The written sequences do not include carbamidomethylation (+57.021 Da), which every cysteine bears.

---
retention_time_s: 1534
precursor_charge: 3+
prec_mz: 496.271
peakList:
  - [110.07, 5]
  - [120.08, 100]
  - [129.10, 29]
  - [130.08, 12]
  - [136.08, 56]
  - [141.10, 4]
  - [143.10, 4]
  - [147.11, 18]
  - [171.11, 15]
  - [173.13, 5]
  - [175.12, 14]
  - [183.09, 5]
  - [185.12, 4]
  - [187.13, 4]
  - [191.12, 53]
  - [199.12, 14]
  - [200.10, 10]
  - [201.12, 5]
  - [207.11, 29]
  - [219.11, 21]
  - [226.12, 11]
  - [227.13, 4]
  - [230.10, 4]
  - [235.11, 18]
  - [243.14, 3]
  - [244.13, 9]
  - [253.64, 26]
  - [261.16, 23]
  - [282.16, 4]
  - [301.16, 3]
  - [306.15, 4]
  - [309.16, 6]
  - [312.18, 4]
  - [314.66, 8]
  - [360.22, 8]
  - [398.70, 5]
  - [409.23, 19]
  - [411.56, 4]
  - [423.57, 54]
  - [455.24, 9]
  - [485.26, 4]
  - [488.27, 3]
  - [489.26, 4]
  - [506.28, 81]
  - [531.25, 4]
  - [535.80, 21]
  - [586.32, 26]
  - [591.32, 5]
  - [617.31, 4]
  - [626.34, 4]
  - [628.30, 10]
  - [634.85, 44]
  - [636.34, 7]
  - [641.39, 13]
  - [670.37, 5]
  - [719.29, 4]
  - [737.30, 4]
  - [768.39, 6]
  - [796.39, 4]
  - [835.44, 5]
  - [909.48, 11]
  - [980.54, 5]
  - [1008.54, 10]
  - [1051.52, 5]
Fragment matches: 120.08 immonium F, 130.08 y1-NH3, 147.11 y1, 191.12 a2, 219.11 b2, 244.13 y2-NH3, 261.16 y2, 423.57 y12³⁺, 535.80 y10²⁺, 586.32 y11²⁺, 626.34 y12-NH3²⁺, 628.30 int(PTTGRD), 634.85 y12²⁺, 641.39 y6, 670.37 y13²⁺
Best hit: FAPTTGRDPALVNK
Estimated probability: 99%
Modifications: none; Monoisotopic mass: 1485.7940 Da; Explained intensity: 45%; Backbone bonds with an ion: 7 of 13; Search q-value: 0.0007; From protein: (wild Malaysian banana) hypothetical protein (GSMUA_91550.1, A0A804KCN8); Location: 436-449
Likely also present: YAAQTDSLEPPHR, 3+, precursor 495.58. Ions: 175.12 y1, 235.11 b2, 306.15 b3, 312.18 y2, 409.23 y3, 506.28 y4, 737.30 b7, 835.44 y7, 1051.52 y9

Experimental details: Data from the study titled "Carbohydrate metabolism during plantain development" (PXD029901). Sample origin: Musa AAB Group. Fruit pulp proteomes of two plantain banana cultivars were followed from bunch emergence to maturity to study starch and sugar synthesis and breakdown. Five plants per cultivar were sampled repeatedly, one fruit per plant, at successive weeks after bunch emergence (6 to 12 weeks analysed by proteomics), combined with metabolite quantification and flux modelling. Conditions of this sample: material: fruit pulp; extract: phenol extraction, ammonium acetate precipitation, tryptic digest. Proteins were proteolysed with trypsin. The instrument used was Q Exactive.